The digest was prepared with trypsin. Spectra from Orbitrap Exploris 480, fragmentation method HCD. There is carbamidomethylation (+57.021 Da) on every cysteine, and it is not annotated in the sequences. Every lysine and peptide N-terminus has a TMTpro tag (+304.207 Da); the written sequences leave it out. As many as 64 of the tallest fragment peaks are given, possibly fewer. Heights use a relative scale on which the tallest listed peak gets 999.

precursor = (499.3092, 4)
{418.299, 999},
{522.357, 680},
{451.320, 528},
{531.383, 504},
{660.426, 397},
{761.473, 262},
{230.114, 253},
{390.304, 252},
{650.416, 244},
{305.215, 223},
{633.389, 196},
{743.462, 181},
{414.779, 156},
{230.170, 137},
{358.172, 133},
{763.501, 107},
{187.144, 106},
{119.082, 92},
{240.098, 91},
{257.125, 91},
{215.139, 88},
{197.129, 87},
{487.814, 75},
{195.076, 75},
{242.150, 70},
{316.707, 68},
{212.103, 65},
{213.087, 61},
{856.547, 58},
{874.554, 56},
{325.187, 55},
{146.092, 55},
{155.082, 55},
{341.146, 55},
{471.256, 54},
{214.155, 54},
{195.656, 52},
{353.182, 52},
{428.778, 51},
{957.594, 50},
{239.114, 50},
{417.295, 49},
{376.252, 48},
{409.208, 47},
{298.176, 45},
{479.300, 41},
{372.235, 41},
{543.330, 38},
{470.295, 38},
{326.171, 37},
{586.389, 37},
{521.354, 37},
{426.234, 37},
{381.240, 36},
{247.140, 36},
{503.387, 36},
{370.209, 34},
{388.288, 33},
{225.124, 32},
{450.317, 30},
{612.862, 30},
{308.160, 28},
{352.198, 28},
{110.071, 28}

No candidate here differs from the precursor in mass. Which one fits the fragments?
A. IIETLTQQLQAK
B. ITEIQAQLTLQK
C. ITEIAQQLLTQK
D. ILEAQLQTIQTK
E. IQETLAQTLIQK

The peptide is IIETLTQQLQAK (A).

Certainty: 99%
Assigned peaks: 418.299 b1, 522.357 y2, 451.320 y1, 531.383 b2, 660.426 b3, 761.473 b4, 230.114 internal TQ, 390.304 a1, 650.416 y3, 305.215 cleaved tag, 633.389 y3-NH3, 743.462 b4-H2O, 358.172 internal TQQ, 763.501 y4, 187.144 internal TL-CO, 257.125 internal QQ, 215.139 internal TL, 197.129 internal TL-H2O, 242.150 internal QL, 212.103 internal TQ-H2O, 856.547 b5-H2O, 874.554 b5, 471.256 internal LTQQ, 214.155 internal QL-CO, 957.594 b6-H2O, 503.387 a2, 370.209 internal QQL